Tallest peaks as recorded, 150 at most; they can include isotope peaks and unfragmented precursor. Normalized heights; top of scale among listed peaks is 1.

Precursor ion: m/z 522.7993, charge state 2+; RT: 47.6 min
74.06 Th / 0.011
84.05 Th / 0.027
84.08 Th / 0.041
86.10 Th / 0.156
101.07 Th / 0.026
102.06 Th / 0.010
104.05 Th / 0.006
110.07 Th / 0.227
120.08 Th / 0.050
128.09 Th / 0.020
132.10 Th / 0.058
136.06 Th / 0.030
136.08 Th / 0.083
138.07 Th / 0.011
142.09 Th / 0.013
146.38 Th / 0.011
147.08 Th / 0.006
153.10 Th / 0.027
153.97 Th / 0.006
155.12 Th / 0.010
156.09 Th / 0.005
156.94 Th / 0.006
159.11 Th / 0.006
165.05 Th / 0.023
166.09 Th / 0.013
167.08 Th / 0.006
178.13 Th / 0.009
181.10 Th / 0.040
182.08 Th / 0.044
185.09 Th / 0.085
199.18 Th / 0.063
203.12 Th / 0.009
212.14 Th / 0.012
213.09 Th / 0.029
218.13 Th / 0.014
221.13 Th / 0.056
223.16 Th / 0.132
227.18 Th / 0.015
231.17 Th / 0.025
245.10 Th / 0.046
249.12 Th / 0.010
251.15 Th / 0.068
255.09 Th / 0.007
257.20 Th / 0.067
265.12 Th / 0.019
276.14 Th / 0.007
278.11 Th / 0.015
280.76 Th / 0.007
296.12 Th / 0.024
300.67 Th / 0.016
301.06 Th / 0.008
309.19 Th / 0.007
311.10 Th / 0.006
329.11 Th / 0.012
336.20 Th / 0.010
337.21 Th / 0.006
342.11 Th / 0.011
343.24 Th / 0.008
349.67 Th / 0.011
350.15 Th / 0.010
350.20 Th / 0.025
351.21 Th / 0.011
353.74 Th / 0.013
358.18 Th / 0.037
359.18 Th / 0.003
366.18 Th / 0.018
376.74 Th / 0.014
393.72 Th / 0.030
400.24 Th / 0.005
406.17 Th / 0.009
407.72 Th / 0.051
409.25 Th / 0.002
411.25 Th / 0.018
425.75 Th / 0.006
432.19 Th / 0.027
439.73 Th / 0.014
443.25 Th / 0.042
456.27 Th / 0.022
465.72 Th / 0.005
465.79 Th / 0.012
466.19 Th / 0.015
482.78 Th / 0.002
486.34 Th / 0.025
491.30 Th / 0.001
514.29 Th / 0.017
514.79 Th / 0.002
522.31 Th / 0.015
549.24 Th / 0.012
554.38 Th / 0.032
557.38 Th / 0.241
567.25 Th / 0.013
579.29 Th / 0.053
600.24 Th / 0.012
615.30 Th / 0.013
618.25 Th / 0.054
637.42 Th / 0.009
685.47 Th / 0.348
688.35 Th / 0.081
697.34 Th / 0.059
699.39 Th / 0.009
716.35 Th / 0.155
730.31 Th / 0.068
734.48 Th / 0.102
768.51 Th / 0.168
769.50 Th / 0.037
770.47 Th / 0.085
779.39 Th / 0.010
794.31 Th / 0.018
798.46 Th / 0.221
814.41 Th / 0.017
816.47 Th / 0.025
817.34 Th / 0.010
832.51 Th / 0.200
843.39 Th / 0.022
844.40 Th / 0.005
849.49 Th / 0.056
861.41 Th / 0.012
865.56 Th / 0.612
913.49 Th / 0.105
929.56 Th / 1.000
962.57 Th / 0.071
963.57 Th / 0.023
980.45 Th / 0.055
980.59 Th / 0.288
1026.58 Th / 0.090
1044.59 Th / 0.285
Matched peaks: 929.56 -> y8 | 865.56 -> y8-CH4SO | 685.47 -> y6 | 557.38 -> y5 | 832.51 -> y7 | 768.51 -> y7-CH4SO | 86.10 -> immonium L/I | 913.49 -> b8 | 185.09 -> a2 | 697.34 -> b6-H2O | 132.10 -> y1 | 849.49 -> b8-CH4SO | 407.72 -> b7++ | 84.08 -> immonium K-NH3 | 358.18 -> b6++ | 213.09 -> b2 | 486.34 -> y4 | 231.17 -> y2 | 296.12 -> b3-CH4SO | 814.41 -> b7 | 514.29 -> p-NH3++ | 342.11 -> b3-H2O | 343.24 -> y6++ | 104.05 -> immonium M | 514.79 -> p-NH3++ isotope
Candidate sequences:
1. DPM(ox)KARVVL - 99%
Modified residues: oxidation on M3 | Mass error: +4.1 ppm | Bond coverage: 8 of 8 | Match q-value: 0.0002
Probably mixed in: HIDVGGHM(ox)Y, 2+, precursor 522.73. Ions: 182.08 -> y1 | 251.15 -> b2 | 329.11 -> y2 | 366.18 -> b3 | 579.29 -> b6 | 716.35 -> b7 | 794.31 -> y7

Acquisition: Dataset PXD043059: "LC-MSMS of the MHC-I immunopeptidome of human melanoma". organism=Homo sapiens. Sample conditions: extract: MHC class I immunoprecipitated peptides. The peptides were analyzed without enzymatic digestion. Recorded on orbitrap.